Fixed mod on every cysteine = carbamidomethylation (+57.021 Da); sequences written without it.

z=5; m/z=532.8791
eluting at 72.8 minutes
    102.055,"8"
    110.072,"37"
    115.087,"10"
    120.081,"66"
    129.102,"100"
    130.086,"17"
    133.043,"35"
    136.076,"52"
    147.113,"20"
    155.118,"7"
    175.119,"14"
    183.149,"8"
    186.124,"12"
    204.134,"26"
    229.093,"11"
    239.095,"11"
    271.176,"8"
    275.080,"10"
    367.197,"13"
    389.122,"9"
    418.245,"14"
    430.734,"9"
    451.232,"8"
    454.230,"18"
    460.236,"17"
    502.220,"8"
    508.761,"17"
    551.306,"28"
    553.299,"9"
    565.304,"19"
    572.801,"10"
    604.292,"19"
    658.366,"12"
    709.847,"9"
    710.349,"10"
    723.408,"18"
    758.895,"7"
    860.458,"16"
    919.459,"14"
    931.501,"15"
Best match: KAAFKGDSGGPLLCNNVAHGIVSYGK
How sure: 99%
Chemical formula: C117H186N34O35S
Monoisotopic mass: 2659.3541 Da
Precursor error: +1.9 ppm
Share of listed intensity explained: 81%
Cleavages seen: 14 of 25
Source protein: Cathepsin G (CTSG, P08311)
Position in protein: 194-219
Protein's organism: Homo sapiens
Stretches of unproven order: K1-A3, K5-G10, C14-V17, G20-I21
What each peak is:
y1: 147.113
y2: 204.134
y3: 367.197
y4: 454.230
y5: 553.299
y7: 723.408
y8: 860.458
y8++: 430.734
y9: 931.501
y13++: 709.847
b3: 271.176
b4: 418.245
b10: 919.459
b10++: 460.236
b11++: 508.761
b12++: 565.304
y1-H2O: 129.102
y1-NH3: 130.086
y2-H2O: 186.124
b10-H2O++: 451.232
internal-NN: 229.093
internal-CN: 275.080
internal-CNN: 389.122
imm. H: 110.072
imm. F: 120.081
imm. C(cam): 133.043
imm. Y: 136.076
y13++ iso1: 710.349

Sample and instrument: The sample material stems from Homo sapiens. Sample conditions: material: peripheral blood mononuclear cells; treatment: inflammatory stimulation plus dexamethasone; extract: nuclear proteins; method: Q Exactive LC-MS/MS. Digestion was done with trypsin. Dissociation method: HCD.